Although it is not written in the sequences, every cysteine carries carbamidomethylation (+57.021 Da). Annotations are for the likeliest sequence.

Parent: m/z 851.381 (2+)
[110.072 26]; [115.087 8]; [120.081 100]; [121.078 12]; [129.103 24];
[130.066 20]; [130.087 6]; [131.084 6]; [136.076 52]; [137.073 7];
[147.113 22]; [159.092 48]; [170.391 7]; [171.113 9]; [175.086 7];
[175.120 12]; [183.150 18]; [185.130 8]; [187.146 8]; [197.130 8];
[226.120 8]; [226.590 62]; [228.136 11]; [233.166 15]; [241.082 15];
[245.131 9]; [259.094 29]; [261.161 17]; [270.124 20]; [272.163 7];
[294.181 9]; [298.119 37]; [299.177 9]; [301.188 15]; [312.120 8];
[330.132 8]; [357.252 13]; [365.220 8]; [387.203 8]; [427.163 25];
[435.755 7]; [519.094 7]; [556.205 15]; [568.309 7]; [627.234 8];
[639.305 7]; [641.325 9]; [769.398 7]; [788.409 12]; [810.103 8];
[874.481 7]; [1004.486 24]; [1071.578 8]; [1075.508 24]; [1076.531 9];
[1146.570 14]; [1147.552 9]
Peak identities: 120.081: immonium F | 159.092: immonium W | 298.119: b(2) | 427.163: b(3) | 1004.486: y(8) | 1075.508: y(9) | 129.103: y(1)-H2O | 147.113: y(1) | 270.124: a(2) | 556.205: b(4) | 788.409: y(6) | 294.181: y(2) | 641.325: y(5) | 312.120: int. EEA-H2O | 365.220: y(3) | 627.234: b(5) | 330.132: int. EEA | 130.087: y(1)-NH3
Possible sequences:
* [Gln->pyro-Glu]-QWEEAATDFFEAFK	firm
PTMs: cyclisation to pyroglutamate on the N-terminus
Molecular formula: C81H104N16O25
Calculated mass: 1700.7359 Da
Bond coverage: 10 of 13
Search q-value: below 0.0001
Measured neutral mass: 1700.747 Da
Residues the ladder does not order: Q1-W2, T7-D8, F10-E11

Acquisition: The sample originates from Arabidopsis thaliana. Conditions of this sample: strain: Col-0; genotype: wild type; treatment: 15N metabolic labelling. Digestion of the proteins employed trypsin. Measured on Orbitrap Exploris 240 (HCD).